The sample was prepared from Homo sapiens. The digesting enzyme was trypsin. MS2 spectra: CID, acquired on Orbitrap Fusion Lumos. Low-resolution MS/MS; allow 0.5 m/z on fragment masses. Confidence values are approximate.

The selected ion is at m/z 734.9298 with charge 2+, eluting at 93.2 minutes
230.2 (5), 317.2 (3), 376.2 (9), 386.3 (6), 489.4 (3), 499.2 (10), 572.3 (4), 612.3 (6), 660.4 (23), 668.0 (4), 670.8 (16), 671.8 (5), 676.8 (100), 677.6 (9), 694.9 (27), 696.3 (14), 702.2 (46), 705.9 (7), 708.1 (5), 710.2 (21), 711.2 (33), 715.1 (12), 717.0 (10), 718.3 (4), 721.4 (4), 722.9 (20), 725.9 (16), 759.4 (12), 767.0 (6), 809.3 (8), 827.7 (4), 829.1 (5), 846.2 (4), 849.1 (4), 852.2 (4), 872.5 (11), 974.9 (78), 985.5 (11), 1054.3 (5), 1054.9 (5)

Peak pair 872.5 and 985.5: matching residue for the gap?
The peaks are 113.0 apart, matching leucine or isoleucine (L/I) with residue mass 113.1.

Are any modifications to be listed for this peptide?
Yes, modified as follows: a TMT 6/10/11-plex tag on the N-terminus, phosphorylation on S2 and a TMT 6/10/11-plex tag on K9.

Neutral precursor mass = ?
That works out to 1467.845 Da: (m/z − 1.00728) × 2.

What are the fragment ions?
  376.2 y1 +K[TMT6plex]
  489.4 y2 +L
  660.4 y4 +GN
  759.4 y5 +V
  872.5 y6 +L
  985.5 y7 +L
  317.2 b1 +[TMT6plex]-S
  710.2 b4 +S[Phospho]LL
  809.3 b5 +V
  386.3 b2-H3PO4
  499.2 b3-H3PO4
  612.3 b4-H3PO4
  711.2 b5-H3PO4
  725.9 precursor-H2O²⁺

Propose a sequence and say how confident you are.
[TMT6plex]-SS[Phospho]LLVGNLK[TMT6plex]
P(correct): 0.90
Also possible: [TMT6plex]-S[Phospho]SLLVGNLK[TMT6plex] [0.10]

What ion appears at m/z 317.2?
The signal at m/z 317.2 corresponds to b1, namely the first residue (S), charge 1+.